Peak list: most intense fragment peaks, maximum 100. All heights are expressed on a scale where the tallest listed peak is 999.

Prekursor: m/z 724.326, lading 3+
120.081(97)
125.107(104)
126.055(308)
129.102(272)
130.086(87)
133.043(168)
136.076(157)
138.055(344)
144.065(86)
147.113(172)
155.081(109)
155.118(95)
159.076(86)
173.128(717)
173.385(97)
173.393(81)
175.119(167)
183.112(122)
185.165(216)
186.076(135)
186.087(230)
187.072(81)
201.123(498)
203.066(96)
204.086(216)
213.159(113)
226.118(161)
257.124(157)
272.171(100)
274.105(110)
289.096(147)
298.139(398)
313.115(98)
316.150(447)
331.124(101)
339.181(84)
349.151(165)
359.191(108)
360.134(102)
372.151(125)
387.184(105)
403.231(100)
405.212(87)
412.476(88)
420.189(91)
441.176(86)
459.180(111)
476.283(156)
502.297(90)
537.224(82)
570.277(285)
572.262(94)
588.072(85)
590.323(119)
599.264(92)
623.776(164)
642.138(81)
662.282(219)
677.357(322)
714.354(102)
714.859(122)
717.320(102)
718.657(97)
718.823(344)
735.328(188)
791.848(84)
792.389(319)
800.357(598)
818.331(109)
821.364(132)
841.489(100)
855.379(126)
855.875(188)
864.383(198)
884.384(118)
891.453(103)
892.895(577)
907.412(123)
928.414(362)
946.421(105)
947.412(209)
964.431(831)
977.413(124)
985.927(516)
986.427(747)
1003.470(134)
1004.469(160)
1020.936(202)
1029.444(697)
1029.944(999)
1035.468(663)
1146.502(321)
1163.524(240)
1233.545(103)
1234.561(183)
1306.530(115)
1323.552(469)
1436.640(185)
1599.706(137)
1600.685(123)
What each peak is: {"129.102": "y1-H2O", "130.086": "y1-NH3", "133.043": "immonium C(cam)", "136.076": "immonium Y", "147.113": "y1", "159.076": "internal DA-CO", "173.128": "a2", "183.112": "b2-H2O", "186.087": "internal GQ", "187.072": "internal DA", "201.123": "b2", "203.066": "internal SD", "257.124": "internal AGQ", "274.105": "internal SDA", "289.096": "internal C[+57.0215]Q", "298.139": "b3-H2O", "316.150": "b3", "331.124": "internal SDAG", "339.181": "y6(2+)", "349.151": "internal GQY", "359.191": "a4", "360.134": "internal C[+57.0215]QA", "372.151": "internal DAGQ", "387.184": "b4", "405.212": "internal QYL", "420.189": "internal AGQY", "476.283": "y4", "572.262": "b6", "590.323": "y5", "662.282": "y12(2+)", "677.357": "y6", "717.320": "b7-H2O", "718.657": "precursor-NH3(3+)", "718.823": "y13(2+)", "735.328": "b7", "791.848": "y14-NH3(2+)", "792.389": "y7", "800.357": "y14(2+)", "855.379": "y15-H2O(2+)", "855.875": "y15-NH3(2+)", "864.383": "y15(2+)", "884.384": "y16-NH3(2+)", "892.895": "y16(2+)", "907.412": "y8", "928.414": "y17(2+)", "946.421": "y9-H2O", "947.412": "y9-NH3", "964.431": "y9", "977.413": "y18-NH3(2+)", "985.927": "y18(2+)", "986.427": "y18(2+)+i", "1020.936": "y19-NH3(2+)", "1029.444": "y19(2+)", "1029.944": "y19(2+)+i", "1035.468": "y10", "1146.502": "y11-NH3", "1163.524": "y11", "1306.530": "y12-NH3", "1323.552": "y12", "1436.640": "y13", "1599.706": "y14"}
Possible identities:
1. LSDAGQYLC[+57.0215]QAGDDSNSNKK - very strong
Modifications: carbamidomethylation on C9; Chemical formula: C87H139N27O36S; Calculated mass: 2169.9597 Da; Backbone bonds with an ion: 17 of 19; Precursor neutral mass: 2169.956 Da; Order not fixed by the main ion series: S17-K19

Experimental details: Fecal microbes isolated by differential centrifugation; triflic acid protein extraction, reduction, alkylation, trypsin digestion (or FP-probe streptavidin enrichment); C18 desalting; 4 h nano C18 gradient; Orbitrap Fusion DDA, MS1 120K, MS2 30K. The sample: organism: human gut microbiota; material: fecal microbes (stool). The digest was prepared with trypsin. The instrument was Orbitrap Fusion, and the fragmentation method was HCD.